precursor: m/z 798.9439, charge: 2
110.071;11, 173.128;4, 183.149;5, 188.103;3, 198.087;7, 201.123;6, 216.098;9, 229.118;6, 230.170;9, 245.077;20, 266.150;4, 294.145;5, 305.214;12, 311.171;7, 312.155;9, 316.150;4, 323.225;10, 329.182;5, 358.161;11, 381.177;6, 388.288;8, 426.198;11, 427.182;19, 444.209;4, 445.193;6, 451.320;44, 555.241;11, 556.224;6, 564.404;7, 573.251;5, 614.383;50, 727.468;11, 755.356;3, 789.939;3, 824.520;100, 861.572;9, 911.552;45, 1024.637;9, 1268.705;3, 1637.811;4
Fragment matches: 451.320 -> y1 +K(+304.21); 614.383 -> y2 +Y; 727.468 -> y3 +I; 824.520 -> y4 +P; 911.552 -> y5 +S; 1024.637 -> y6 +L; 1268.705 -> y8 +DE; 216.098 -> b2 +QS; 329.182 -> b3 +L; 444.209 -> b4 +D; 573.251 -> b5 +E; 198.087 -> b2-H2O; 311.171 -> b3-H2O; 312.155 -> b3-NH3; 426.198 -> b4-H2O; 427.182 -> b4-NH3; 555.241 -> b5-H2O; 556.224 -> b5-NH3; 755.356 -> b7-H2O; 188.103 -> a2; 789.939 -> precursor-H2O++; 173.128 -> int SL-CO; 201.123 -> int SL; 229.118 -> int LD; 245.077 -> int DE; 316.150 -> int SLD; 358.161 -> int LDE; 445.193 -> int SLDE; 305.214 -> cleaved tag
Likeliest peptide: QSLDELSPIYK(+304.21)
Match probability: 99%
Modifications: a TMTpro tag on K11 | Formula: C66[13C]7H118N14[15N]2O23 | Theoretical neutral mass: 1595.8731 Da | Error: +0.1 ppm | Matched intensity: 85% | Bonds covered: 9 of 10 | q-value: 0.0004 | Source protein: DIRAS family GTPase 1 (Diras1, D4A304) | Residues: 92-102 | Protein's organism: Rattus norvegicus | Residues the ladder does not order: Q1-S2

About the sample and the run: The material is from Rattus norvegicus. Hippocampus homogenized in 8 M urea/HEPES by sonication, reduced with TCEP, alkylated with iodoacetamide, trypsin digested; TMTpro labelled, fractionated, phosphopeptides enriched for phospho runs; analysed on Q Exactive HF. Sample details: material: hippocampus; time: young adult (8 weeks old at start); tmt mix: ethanol gavage and water gavage rats; fraction: 17. Proteins were subjected to digestion with trypsin. Mass spectrometer used: Q Exactive HF.